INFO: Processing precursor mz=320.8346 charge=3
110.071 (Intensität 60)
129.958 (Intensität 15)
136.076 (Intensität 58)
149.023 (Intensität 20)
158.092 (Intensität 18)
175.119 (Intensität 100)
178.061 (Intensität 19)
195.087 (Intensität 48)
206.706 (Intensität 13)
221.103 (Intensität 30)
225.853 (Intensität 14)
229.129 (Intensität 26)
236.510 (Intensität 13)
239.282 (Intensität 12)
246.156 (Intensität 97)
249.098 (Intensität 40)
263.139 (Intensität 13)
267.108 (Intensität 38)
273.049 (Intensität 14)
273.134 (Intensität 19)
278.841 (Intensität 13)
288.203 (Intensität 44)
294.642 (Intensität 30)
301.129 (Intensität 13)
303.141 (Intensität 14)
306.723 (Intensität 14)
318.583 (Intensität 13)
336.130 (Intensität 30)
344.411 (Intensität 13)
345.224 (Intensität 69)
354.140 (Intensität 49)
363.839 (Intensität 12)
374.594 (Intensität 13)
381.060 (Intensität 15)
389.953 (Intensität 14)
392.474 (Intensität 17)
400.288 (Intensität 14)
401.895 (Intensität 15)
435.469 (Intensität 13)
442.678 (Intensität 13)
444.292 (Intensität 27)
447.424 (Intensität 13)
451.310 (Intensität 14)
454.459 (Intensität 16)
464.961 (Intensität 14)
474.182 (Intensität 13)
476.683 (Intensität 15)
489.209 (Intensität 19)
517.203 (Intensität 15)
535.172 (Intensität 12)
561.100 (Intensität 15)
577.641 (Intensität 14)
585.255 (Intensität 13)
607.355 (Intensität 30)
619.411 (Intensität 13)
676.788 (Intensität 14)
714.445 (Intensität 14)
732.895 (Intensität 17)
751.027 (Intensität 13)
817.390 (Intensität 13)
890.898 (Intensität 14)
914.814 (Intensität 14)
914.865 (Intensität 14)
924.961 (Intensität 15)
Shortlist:
- SEHYVVAR [high, 99%]
Modifications: none
Calculated mass: 959.4825 Da
Precursor error: -0.5 ppm
Share of listed intensity explained: 41%
Assigned peaks:
110.071 (Intensität 60) H immonium
129.958 (Intensität 15) ?
136.076 (Intensität 58) Y immonium
149.023 (Intensität 20) ?
158.092 (Intensität 18) y1-NH3+
175.119 (Intensität 100) y1+
178.061 (Intensität 19) ?
195.087 (Intensität 48) ?
206.706 (Intensität 13) ?
221.103 (Intensität 30) ?
225.853 (Intensität 14) ?
229.129 (Intensität 26) y2-NH3+
236.510 (Intensität 13) ?
239.282 (Intensität 12) ?
246.156 (Intensität 97) y2+
249.098 (Intensität 40) ?
263.139 (Intensität 13) ?
267.108 (Intensität 38) ?
273.049 (Intensität 14) ?
273.134 (Intensität 19) ?
278.841 (Intensität 13) ?
288.203 (Intensität 44) ?
294.642 (Intensität 30) ?
301.129 (Intensität 13) ?
303.141 (Intensität 14) ?
306.723 (Intensität 14) ?
318.583 (Intensität 13) ?
336.130 (Intensität 30) b3-H2O+
344.411 (Intensität 13) ?
345.224 (Intensität 69) y3+
354.140 (Intensität 49) b3+
363.839 (Intensität 12) ?
374.594 (Intensität 13) ?
381.060 (Intensität 15) ?
389.953 (Intensität 14) ?
392.474 (Intensität 17) ?
400.288 (Intensität 14) ?
401.895 (Intensität 15) ?
435.469 (Intensität 13) ?
442.678 (Intensität 13) ?
444.292 (Intensität 27) y4+
447.424 (Intensität 13) ?
451.310 (Intensität 14) ?
454.459 (Intensität 16) ?
464.961 (Intensität 14) ?
474.182 (Intensität 13) ?
476.683 (Intensität 15) ?
489.209 (Intensität 19) a4+
517.203 (Intensität 15) b4+
535.172 (Intensität 12) ?
561.100 (Intensität 15) ?
577.641 (Intensität 14) ?
585.255 (Intensität 13) ?
607.355 (Intensität 30) y5+
619.411 (Intensität 13) ?
676.788 (Intensität 14) ?
714.445 (Intensität 14) ?
732.895 (Intensität 17) ?
751.027 (Intensität 13) ?
817.390 (Intensität 13) ?
890.898 (Intensität 14) ?
914.814 (Intensität 14) ?
914.865 (Intensität 14) ?
924.961 (Intensität 15) ?

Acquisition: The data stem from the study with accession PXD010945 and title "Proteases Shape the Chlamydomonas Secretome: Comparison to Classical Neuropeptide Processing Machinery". This one is from Chlamydomonas reinhardtii. Experimental condition: material: soluble secretome of mating gametes; extract: SDS-PAGE gel slice, tryptic digest. Protease: trypsin. The data come from Orbitrap Fusion.